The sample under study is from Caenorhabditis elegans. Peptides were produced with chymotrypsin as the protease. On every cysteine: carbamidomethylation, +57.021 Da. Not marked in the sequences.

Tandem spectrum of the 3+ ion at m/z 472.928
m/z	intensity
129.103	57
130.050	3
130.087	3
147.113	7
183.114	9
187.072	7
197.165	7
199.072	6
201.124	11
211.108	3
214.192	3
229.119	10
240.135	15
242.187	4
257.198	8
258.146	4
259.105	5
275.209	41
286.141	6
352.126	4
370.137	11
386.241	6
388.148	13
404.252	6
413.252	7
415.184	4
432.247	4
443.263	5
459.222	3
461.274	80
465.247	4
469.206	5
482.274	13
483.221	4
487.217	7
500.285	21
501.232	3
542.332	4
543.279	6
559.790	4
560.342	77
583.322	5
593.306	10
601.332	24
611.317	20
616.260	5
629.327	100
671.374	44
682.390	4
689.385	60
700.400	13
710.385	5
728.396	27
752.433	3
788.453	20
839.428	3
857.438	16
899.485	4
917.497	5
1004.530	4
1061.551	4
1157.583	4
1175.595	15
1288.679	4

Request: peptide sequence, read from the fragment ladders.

The precursor m/z of 472.928 at charge 3+ translates to a neutral mass of 1415.762 Da.

In the y series, reading runs from the C-terminus and begins at water plus a proton (19.018):
y1 147.113: +128.095 = K
y2 275.209: +128.096 = K
y3 404.252: +129.043 = E
y4 461.274: +57.022 = G
y5 560.342: +99.068 = V
y6 689.385: +129.043 = E
y7 788.453: +99.068 = V
y8 917.497: +129.044 = E
y9 1004.530: +87.033 = S
y10 1061.551: +57.021 = G
y? 1175.595: +114.044 = tentatively N, or G + G
y? 1288.679: +113.084 = L/I
From the final y ion to the full peptide (MH+): 128.09 = K

b-ion series, N-terminus onward, starting at 1.007 (a proton):
b2 242.187: +241.180 = possibly K + L/I (order not shown)
b? 413.252: +171.065 = possibly G + N (order not shown)
b? 500.285: +87.033 = S
b? 629.327: +129.042 = E
b? 728.396: +99.069 = V
b? 857.438: +129.042 = E

Sequence with mass gaps: KL[gap 114.044]GSEVEVGEKK. Read L as L or I.

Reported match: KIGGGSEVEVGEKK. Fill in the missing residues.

114.044 Da is GG, whose residues add up to 114.043.
Its calculated mass is 1415.762 Da, and the precursor gives 1415.762.

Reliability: high, 99%
Interpreted peaks: 629.327 is b7; 461.274 is y4; 560.342 is y5; 689.385 is y6; 129.103 is y1-H2O; 671.374 is y6-H2O; 275.209 is y2; 728.396 is b8; 601.332 is a7; 500.285 is b6; 788.453 is y7; 611.317 is b7-H2O; 857.438 is b9; 1175.595 is y12; 240.135 is internal EK-H2O; 700.400 is a8; 482.274 is b6-H2O; 201.124 is internal EV-CO; 229.119 is internal EV; 257.198 is y2-H2O; 187.072 is internal GE; 413.252 is b5; 147.113 is y1; 286.141 is internal EVG; 404.252 is y3; 386.241 is y3-H2O; 917.497 is y8; 710.385 is b8-H2O; 259.105 is internal GGGS; 443.263 is y4-H2O; 899.485 is y8-H2O; 542.332 is y5-H2O; 1061.551 is y10; 415.184 is internal EVGE; 258.146 is internal EK; 1288.679 is y13; 1157.583 is y12-H2O; 242.187 is b2; 559.790 is y11^2; 1004.530 is y9; 211.108 is internal EV-H2O; 214.192 is a2; 839.428 is b9-H2O; 130.087 is y1-NH3